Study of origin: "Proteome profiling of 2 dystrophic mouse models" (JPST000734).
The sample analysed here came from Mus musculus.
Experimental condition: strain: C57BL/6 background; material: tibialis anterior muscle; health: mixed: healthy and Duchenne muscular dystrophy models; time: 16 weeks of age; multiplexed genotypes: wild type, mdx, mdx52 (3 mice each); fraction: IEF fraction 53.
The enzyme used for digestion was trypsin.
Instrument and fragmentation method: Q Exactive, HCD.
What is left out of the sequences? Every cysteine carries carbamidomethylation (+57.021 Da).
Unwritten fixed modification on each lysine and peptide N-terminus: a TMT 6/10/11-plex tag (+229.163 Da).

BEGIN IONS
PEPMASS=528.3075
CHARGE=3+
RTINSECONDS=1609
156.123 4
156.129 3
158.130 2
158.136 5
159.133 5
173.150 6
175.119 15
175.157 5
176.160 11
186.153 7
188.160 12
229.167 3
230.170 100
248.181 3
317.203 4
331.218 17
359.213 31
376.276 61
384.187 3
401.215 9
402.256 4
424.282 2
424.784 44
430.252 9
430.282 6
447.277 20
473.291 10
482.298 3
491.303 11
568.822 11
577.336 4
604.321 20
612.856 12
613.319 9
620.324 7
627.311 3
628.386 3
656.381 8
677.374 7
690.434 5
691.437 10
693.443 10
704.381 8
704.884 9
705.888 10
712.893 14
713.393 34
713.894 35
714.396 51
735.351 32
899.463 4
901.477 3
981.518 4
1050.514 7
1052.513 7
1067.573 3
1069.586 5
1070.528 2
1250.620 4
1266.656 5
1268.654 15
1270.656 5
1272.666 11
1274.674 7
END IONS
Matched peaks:
y_1 +K 376.276
y_2 +D 491.303
y_3^2+ +K 424.784
y_4^2+ +D 482.298
y_5^2+ +W[Trp->Kynurenin] 577.336
y_6^2+ +A 612.856
b_1 +E 359.213
b_2 +A 430.252
b_3 +W[Trp->Kynurenin] 620.324
b_4 +D 735.351
b_6^2+ +KD 604.321
y_2-H2O 473.291
y_5-NH3^2+ 568.822
a_1 331.218
a_2 402.256
whole tag 230.170
Assignment: EAW[Trp->Kynurenin]DKDK
How sure: high, 90%
Modified residues: oxidation to kynurenine on W3
Molecular formula: C62[13C]12H118N13[15N]3O21
Precursor mass error: +2.2 ppm
Share of listed intensity explained: 47%
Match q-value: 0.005
Protein match: Nebulin (Neb, A0A571BF58)
Taxon: Mus musculus
Neutral mass: 1581.901 Da